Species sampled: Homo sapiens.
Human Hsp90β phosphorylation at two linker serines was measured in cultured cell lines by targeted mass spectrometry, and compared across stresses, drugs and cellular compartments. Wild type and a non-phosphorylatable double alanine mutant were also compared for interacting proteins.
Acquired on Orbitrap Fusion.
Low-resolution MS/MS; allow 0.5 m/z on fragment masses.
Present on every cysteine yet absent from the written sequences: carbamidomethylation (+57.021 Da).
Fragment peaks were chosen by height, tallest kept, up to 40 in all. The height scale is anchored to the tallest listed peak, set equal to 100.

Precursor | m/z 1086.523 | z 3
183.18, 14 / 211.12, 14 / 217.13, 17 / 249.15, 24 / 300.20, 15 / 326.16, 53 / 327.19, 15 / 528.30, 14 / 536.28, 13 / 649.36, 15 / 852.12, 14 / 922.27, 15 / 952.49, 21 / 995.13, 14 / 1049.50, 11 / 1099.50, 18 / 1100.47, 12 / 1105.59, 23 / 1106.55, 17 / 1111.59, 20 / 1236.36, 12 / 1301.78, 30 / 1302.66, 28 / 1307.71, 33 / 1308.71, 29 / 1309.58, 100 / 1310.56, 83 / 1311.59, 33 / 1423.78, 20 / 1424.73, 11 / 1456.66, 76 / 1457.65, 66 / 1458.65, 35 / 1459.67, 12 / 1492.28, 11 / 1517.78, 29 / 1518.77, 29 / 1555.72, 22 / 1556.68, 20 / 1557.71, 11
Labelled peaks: none made
Shortlist: unassigned
Observed mass: 3256.547 Da